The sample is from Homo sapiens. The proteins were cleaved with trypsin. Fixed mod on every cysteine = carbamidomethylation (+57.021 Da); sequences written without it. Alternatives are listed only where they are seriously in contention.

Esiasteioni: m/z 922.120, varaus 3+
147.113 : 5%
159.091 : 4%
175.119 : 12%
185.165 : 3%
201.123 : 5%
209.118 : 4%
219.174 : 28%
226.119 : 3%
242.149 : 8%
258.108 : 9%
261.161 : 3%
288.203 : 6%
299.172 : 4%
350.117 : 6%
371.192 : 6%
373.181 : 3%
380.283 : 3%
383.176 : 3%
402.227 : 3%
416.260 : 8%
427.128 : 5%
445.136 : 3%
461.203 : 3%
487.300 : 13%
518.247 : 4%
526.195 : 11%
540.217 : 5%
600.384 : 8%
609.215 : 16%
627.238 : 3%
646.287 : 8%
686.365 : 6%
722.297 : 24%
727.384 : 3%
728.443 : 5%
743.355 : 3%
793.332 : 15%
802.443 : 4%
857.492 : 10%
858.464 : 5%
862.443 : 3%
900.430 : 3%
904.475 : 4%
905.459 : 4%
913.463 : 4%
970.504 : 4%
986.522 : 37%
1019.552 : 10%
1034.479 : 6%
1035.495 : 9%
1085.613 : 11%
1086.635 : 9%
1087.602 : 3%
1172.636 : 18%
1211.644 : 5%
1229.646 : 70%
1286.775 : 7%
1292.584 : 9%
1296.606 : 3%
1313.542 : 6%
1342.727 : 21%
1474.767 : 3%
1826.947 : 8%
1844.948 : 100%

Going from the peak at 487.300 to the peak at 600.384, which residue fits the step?
Peak-to-peak difference 113.084; matches leucine or isoleucine (L/I), residue mass 113.084.

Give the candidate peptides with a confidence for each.
  (+26)-YCMQLAQIQEMIGSVEEQLAQLR: 90%

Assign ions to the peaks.
- y1, 175.119
- int(QL), 242.149
- int(QE), 258.108
- y2, 288.203
- b2, 350.117
- int(IQE), 371.192
- y3, 416.260
- y4, 487.300
- y5, 600.384
- b4, 609.215
- b5, 722.297
- y6, 728.443
- b6, 793.332
- y7, 857.492
- y16-18^2+, 913.463
- y8, 986.522
- b8, 1034.479
- y9, 1085.613
- y10, 1172.636
- y11-18, 1211.644
- y11, 1229.646
- y12, 1342.727
- y16-17, 1826.947

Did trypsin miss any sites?
There are none.

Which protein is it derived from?
Keratin, type I cytoskeletal 14 (KRT14, P02533), residues 366 to 388.